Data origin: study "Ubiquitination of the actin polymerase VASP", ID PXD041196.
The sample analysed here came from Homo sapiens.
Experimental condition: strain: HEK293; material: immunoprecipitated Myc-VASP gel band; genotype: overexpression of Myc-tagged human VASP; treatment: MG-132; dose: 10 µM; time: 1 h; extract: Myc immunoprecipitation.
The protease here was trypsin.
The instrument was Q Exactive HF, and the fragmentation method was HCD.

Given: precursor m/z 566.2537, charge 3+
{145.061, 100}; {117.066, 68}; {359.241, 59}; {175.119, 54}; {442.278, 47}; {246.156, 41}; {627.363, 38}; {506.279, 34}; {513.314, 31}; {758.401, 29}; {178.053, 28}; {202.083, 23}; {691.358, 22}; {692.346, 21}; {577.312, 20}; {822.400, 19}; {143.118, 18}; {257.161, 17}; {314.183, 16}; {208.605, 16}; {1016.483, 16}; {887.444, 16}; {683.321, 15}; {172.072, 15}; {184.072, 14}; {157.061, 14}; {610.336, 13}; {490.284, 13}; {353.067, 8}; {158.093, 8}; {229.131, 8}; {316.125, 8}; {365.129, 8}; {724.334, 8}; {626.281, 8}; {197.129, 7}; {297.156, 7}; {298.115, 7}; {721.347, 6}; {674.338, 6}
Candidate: SGGGGLME[Carbamidomethyl]EMNAM[Oxidation]LAR
Probability correct: 25%
Other possibilities: SGGGGLMEE[Carbamidomethyl]MNAM[Oxidation]LAR (25%); [Carbamidomethyl]-SGGGGLMEEMNAM[Oxidation]LAR (10%); SGGGGLM[Carbamidomethyl]EEMNAM[Oxidation]LAR (10%)
These differ only in where the modification sits.
Marked peaks (first sequence): 145.061 = b2; 117.066 = a2; 359.241 = y3; 175.119 = y1; 442.278 = y4-64; 246.156 = y2; 506.279 = y4; 513.314 = y5-64; 758.401 = y7-64; 202.083 = b3; 691.358 = y6; 577.312 = y5; 822.400 = y7; 887.444 = y8-64; 172.072 = internal GGG; 184.072 = b3-18; 158.093 = y1-17; 229.131 = y2-17; 316.125 = b5; 298.115 = b5-18